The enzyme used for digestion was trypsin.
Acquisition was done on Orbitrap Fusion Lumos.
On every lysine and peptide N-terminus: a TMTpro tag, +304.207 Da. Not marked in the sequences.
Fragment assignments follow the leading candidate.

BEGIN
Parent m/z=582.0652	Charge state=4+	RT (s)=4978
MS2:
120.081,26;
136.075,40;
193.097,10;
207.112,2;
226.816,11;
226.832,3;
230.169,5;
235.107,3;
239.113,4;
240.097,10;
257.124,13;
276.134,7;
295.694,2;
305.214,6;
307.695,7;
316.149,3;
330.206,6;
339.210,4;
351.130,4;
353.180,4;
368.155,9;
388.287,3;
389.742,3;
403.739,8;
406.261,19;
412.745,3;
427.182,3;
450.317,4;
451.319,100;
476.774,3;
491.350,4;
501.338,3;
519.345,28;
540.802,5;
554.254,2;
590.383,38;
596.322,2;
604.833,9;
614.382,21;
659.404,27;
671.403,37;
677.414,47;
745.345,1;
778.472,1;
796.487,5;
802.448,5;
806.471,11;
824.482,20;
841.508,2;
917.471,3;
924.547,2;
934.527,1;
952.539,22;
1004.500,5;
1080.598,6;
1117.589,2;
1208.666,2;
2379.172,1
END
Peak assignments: y1 +K (451.319), y2 +Y (614.382), y2++ (307.695), y3 +G (671.403), y4 +M (802.448), y5 +D (917.471), y6 +S (1004.500), y7 +L (1117.589), b1 +T (406.261), b2 +I (519.345), b3 +A (590.383), b4 +S (677.414), b5 +F (824.482), b6 +Q (952.539), b7 +Q (1080.598), b8 +Q (1208.666), b2-H2O (501.338), b4-H2O (659.404), b5-H2O (806.471), b6-H2O (934.527), a2 (491.350), a5 (796.487), a6 (924.547), SF-CO internal (207.112), SF internal (235.107), QQ internal (257.124), FQ internal (276.134), LSD internal (316.149), imm. F (120.081), imm. Y (136.075), whole tag (305.214)
Match: TIASFQQQLSDMGYK
Reliability: 99%
Modified residues: only the fixed ones | Molecular formula: C91[13C]14H167N21[15N]4O31S | Precursor mass error: -0.6 ppm | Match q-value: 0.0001 | Measured neutral mass: 2324.232 Da